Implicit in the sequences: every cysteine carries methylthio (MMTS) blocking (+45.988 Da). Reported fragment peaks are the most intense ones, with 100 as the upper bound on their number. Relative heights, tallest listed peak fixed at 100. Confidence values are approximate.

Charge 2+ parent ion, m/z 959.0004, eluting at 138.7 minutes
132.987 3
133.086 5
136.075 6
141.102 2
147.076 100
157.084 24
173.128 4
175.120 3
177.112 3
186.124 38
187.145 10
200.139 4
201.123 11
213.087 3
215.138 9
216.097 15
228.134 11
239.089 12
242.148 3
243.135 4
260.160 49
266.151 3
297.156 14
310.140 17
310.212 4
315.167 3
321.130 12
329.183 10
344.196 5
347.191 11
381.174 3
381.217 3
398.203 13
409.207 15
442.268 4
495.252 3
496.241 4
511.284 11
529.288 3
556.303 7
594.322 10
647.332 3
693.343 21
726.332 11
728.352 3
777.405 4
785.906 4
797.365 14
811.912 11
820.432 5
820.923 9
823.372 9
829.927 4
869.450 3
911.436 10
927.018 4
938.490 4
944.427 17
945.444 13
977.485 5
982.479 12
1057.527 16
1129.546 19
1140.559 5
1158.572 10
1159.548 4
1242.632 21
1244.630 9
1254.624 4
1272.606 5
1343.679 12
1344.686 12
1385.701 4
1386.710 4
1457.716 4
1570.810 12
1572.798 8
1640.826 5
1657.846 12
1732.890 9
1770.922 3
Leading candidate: GKPPDVSTEAFLTNLSIQ
Posterior probability: 0.98
Modified residues: none
Theoretical neutral mass: 1915.9891 Da
Mass error: -1.5 ppm
Share of listed intensity explained: 60%
Cleavages seen: 12 of 17
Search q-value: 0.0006
Protein's organism: Homo sapiens
Cleavage: one end was not made by the enzyme
Order taken from the database: G1-K2, P3-D5, S7-E9
Peak labels: 147.076 -> y_1, 260.160 -> y_2, 347.191 -> y_3, 186.124 -> b_2, 495.252 -> b_5, 594.322 -> b_6, 911.436 -> b_9, 982.479 -> b_10, 1129.546 -> b_11, 1242.632 -> b_12, 1343.679 -> b_13, 1457.716 -> b_14, 1570.810 -> b_15, 785.906 -> b_15^2, 1657.846 -> b_16, 1770.922 -> b_17, 242.148 -> y_2-18, 243.135 -> y_2-17, 329.183 -> y_3-18, 442.268 -> y_4-18, 556.303 -> y_5-18, 266.151 -> b_3-17, 1640.826 -> b_16-17, 173.128 -> internal LS-28, 187.145 -> internal LT-28, 200.139 -> internal NL-28, 201.123 -> internal LS, 213.087 -> internal PD, 215.138 -> internal LT, 216.097 -> internal TN, 228.134 -> internal NL, 297.156 -> internal NLS-18, 310.140 -> internal PPD, 315.167 -> internal NLS, 409.207 -> internal PPDV, 496.241 -> internal PPDVS, 1344.686 -> b_13 isotope

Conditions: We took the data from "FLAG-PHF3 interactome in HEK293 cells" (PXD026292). The sample was taken from Homo sapiens. The study identifies PHF3 as a reader of the phosphorylated RNA polymerase II C-terminal domain and a regulator of transcription and mRNA stability. This dataset maps the PHF3 interactome: FLAG-tagged PHF3 was transiently expressed in HEK293T cells and immunoprecipitated with anti-FLAG beads, with empty-vector immunoprecipitations as controls, across several independent experiments. Recorded for this sample: strain: HEK293T; material: cells (anti-FLAG immunoprecipitate); time: 48 h after transfection. The digesting enzyme was trypsin. Precursors were fragmented using HCD; instrument: Q Exactive.